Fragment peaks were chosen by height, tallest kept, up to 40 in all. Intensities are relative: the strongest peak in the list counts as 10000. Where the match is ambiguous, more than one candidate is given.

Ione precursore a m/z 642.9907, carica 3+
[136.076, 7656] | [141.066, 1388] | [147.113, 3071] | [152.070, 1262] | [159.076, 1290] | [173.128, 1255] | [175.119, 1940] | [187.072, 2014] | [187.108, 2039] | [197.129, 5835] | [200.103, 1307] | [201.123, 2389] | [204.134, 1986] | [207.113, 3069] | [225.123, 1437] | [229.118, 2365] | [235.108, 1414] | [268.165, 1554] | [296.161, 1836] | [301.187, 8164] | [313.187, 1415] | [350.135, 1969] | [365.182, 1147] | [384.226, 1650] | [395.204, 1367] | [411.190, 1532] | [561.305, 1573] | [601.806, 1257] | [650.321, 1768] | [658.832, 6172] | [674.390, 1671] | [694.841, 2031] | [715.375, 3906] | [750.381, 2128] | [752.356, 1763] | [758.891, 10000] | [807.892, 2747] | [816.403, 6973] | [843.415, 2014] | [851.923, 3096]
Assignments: 147.11 = y1, 561.31 = y4, 674.39 = y5, 601.81 = y9++, 658.83 = y10++, 715.38 = y11++, 758.89 = y12++, 816.40 = y13++, 851.92 = y14++, 225.12 = b2, 296.16 = b3, 411.19 = b4, 650.32 = y10-NH3++, 750.38 = y12-NH3++, 807.89 = y13-NH3++, 843.42 = y14-NH3++, 207.11 = b2-H2O, 197.13 = a2, 268.17 = a3, 159.08 = internal AD-CO, 173.13 = internal SL-CO, 187.07 = internal AD, 201.12 = internal SL
Putative peptide: (pyro)-QLADSLNRENELEREK - firm, 99%
Chemical formula: C79H131N25O31
Monoisotopic mass: 1925.9443 Da
Cleavages seen: 9 of 15
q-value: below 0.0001
Protein match: Rootletin-like coiled-coil domain-containing protein (lfi-1, A0A5E4LWV7)
Location: 1263-1278
Order taken from the database: Q1-L2, R8-E11, E13-E15

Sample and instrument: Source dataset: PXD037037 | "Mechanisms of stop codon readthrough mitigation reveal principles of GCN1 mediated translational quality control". The study covers Caenorhabditis elegans and Homo sapiens. Digestion of the proteins employed trypsin. Instrument used: Q Exactive HF. Fragmentation used: HCD.